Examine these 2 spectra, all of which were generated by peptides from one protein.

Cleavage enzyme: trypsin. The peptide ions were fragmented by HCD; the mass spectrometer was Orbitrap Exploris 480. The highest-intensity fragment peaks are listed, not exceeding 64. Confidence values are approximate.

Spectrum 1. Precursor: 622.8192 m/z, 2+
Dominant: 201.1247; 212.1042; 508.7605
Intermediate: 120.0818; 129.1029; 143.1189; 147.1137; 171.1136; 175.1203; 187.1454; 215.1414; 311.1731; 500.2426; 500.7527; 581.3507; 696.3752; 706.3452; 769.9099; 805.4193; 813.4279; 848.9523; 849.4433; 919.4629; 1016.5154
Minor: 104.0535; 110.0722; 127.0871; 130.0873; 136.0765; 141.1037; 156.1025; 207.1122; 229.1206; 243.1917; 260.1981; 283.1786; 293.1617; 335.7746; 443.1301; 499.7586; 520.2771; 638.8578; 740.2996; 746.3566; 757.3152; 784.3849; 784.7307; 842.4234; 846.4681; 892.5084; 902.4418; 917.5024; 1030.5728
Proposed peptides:
  DIPNVGEEMLK, 0.99
Peak labels:
ion	m/z
imm(M)	104.0535
y1-18	129.1029
y1-17	130.0873
y1	147.1137
a2	201.1247
int(PN)	212.1042
b2	229.1206
y2	260.1981
int(PNV)	311.1731
y9-18^2	499.7586
y9-17^2	500.2426
y9^2	508.7605
y4	520.2771
y6	706.3452
y7	805.4193
y8-17	902.4418
y8	919.4629
y9	1016.5154

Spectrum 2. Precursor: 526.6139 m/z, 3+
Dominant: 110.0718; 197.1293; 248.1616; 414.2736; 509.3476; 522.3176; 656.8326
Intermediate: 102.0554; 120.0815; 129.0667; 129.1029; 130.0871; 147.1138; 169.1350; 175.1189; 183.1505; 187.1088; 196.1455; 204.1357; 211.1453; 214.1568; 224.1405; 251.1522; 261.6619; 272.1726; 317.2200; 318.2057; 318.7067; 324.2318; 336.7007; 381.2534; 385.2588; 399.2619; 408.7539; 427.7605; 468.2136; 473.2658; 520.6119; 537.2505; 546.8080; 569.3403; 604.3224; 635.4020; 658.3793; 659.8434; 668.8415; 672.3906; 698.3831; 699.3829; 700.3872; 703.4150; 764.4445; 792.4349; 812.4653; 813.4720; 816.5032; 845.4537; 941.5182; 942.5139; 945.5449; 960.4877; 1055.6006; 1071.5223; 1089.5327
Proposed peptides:
  QIEDFELARLDTK, 0.99
Peak labels:
ion	m/z
imm(E)	102.0554
imm(F)	120.0815
y1-18	129.1029
y1-17	130.0871
y1	147.1138
a2	214.1568
b2-18	224.1405
y2	248.1616
y7^2	408.7539
b4-18	468.2136
p-18^3	520.6119
y9^2	546.8080
y10^2	604.3224
b11-18^2	656.8326
y11-18^2	659.8434
y11^2	668.8415
y6	703.4150
y7	816.5032
y8	945.5449
Likely co-fragmented peptide: ASLRDGVLELHLPR (3+, m/z 525.97): y1 175.1189, y2 272.1726, y3 385.2588, y4 522.3176, y5 635.4020, b7 699.3829, y6 764.4445, b8 812.4653

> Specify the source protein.
DNA-directed RNA polymerase subunit beta (rpoB, A0A4P6HLU9, Solidesulfovibrio carbinolicus).

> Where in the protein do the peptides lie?
DIPNVGEEMLK (853-863), QIEDFELARLDTK (947-959).

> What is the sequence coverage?
Of the 1369 residues in the protein, the peptides cover 24, or 2%.